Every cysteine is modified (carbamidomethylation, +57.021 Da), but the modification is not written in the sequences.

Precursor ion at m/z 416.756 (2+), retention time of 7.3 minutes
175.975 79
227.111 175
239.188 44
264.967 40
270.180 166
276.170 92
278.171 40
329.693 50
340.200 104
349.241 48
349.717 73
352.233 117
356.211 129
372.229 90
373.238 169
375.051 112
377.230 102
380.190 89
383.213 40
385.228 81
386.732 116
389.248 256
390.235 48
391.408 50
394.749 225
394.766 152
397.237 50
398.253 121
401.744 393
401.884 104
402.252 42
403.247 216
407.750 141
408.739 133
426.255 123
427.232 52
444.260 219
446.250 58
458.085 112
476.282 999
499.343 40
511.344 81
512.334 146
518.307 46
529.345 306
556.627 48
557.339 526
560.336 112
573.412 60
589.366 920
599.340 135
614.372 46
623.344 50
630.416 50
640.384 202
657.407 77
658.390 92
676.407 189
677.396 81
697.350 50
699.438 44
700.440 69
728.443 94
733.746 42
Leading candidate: SRLSITR
How sure: 0.50
Could also be: SRISITR - 0.50
Leucine and isoleucine cannot be told apart here.
Neutral mass: 831.497 Da
Fragment assignments, assuming the first:
- y2, 276.170
- y3, 389.248
- y4, 476.282
- y5, 589.366
- y6++, 373.238
- b4, 444.260
- b5, 557.339
- b6, 658.390
- b6++, 329.693
- y3-NH3, 372.229
- y6-NH3, 728.443
- b2-NH3, 227.111
- b3-NH3, 340.200
- b4-NH3, 427.232
- b6-H2O, 640.384
- a5, 529.345
- prec-H2O++, 407.750

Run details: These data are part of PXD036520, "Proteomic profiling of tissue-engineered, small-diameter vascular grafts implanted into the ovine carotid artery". The analysed material came from Ovis aries. Proteomic profiling of biodegradable small-diameter tissue-engineered vascular grafts explanted from the sheep carotid artery after long-term implantation, to find molecular signatures of graft remodelling or failure. Grafts are compared with intact contralateral carotid arteries from the same animals. The digest was prepared with trypsin. Acquired on timsTOF Pro.